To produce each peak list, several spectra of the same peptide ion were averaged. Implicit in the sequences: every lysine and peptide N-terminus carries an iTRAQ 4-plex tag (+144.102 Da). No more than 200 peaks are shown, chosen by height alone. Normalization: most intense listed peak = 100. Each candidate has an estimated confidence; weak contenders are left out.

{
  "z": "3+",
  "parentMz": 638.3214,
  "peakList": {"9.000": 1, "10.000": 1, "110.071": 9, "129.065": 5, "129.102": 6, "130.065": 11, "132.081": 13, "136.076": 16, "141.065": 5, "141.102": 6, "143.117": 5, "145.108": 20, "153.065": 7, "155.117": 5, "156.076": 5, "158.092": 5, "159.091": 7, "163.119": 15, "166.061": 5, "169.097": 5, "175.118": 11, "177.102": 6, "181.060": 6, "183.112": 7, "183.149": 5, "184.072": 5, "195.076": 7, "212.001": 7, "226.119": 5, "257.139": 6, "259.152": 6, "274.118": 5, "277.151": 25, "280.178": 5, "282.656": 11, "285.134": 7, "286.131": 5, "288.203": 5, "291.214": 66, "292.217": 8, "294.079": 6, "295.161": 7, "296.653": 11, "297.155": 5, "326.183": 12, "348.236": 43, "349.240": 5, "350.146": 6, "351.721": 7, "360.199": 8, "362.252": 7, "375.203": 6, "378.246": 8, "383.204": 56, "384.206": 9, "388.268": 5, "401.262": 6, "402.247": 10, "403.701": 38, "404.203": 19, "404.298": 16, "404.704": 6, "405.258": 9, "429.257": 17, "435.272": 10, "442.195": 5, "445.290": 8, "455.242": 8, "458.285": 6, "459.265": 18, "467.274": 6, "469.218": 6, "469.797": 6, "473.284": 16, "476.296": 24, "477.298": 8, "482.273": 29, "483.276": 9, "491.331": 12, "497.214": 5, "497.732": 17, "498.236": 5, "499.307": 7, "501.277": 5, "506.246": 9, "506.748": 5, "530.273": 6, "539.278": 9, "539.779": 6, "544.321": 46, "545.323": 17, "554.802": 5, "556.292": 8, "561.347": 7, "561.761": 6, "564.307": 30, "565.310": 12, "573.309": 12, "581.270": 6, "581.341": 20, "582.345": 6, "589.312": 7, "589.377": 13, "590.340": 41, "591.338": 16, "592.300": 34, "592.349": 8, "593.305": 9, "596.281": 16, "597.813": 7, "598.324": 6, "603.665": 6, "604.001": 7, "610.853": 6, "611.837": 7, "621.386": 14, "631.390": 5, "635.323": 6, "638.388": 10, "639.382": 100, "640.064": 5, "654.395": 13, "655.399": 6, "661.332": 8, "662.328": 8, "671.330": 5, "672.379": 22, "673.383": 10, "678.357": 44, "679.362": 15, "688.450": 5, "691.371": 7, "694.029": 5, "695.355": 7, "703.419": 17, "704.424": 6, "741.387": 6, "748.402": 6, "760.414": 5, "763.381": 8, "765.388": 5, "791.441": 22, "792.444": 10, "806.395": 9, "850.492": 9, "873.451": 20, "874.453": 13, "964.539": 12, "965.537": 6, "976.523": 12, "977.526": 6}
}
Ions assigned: y1 +R at 175.118, y2 +L at 288.203, y3 +F at 435.272, y4 +E at 564.307, y4++ at 282.656, y5 +N at 678.357, y6 +I at 791.441, y8 +GQ at 976.523, y11++ +VDM at 661.332, b2 +YF at 455.242, b3 +H at 592.300, b3++ at 296.653, b4 +V at 691.371, b5 +D at 806.395, b5++ at 403.701, b6++ +M at 469.218, b7++ +G at 497.732, b8++ +Q at 561.761, y1-NH3 at 158.092, a1 at 280.178, int FHV at 384.206, imm H at 110.071, imm Y at 136.076, tag ion at 145.108, b3++ isotope at 297.155, b5++ isotope at 404.203, b5++ 2nd isotope at 404.704, b7++ isotope at 498.236, y4 isotope at 565.310, b3 isotope at 593.305, y5 isotope at 679.362, y6 isotope at 792.444, y8 isotope at 977.526
First choice: YFHVDMGQINEFLR, secure
Molecular formula: C85[13C]3H129N22[15N]O23S; Calculated mass: 1911.9423 Da; Share of listed intensity explained: 25%; Order not fixed by the main ion series: Y1-F2

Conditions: Taxon: Plasmodium falciparum. Acquired with HCD fragmentation.